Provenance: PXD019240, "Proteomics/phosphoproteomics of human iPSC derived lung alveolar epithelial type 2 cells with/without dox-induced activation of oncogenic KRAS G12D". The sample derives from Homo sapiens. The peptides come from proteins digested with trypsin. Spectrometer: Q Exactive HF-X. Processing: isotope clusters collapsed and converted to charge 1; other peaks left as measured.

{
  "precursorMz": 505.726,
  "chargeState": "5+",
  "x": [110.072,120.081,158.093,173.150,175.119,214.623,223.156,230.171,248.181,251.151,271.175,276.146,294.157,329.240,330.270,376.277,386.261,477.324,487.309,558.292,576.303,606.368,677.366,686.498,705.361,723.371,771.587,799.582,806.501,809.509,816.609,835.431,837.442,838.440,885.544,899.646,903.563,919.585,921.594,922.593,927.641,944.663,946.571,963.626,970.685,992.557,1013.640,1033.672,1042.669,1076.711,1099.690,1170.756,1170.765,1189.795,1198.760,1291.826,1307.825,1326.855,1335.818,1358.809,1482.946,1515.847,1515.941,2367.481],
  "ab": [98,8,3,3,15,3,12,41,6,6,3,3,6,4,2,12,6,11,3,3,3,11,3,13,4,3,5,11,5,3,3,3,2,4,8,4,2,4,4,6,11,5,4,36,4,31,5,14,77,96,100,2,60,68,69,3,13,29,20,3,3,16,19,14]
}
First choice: (tmt)-VK(tmt)LQDGVHIIK(tmt)ETK(tmt)
Posterior probability: 99%
Monoisotopic mass: 2523.5924 Da; Backbone bonds with an ion: 13 of 13; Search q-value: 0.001; Measured neutral mass: 2523.594 Da
Fragment annotation: 110.072 (Imm-H), 223.156 (HI-CO internal), 230.171 (cleaved tag), 251.151 (HI internal), 294.157 (GVH internal), 329.240 (b1), 376.277 (y1), 477.324 (y2), 487.309 (K(tmt)E internal), 606.368 (y3), 686.498 (b2), 771.587 (a3), 799.582 (b3), 899.646 (a4), 927.641 (b4), 963.626 (y4), 1042.669 (b5), 1076.711 (y5), 1099.690 (b6), 1170.765 (a7), 1189.795 (y6), 1198.760 (b7), 1307.825 (a8), 1326.855 (y7), 1335.818 (b8), 1482.946 (y9)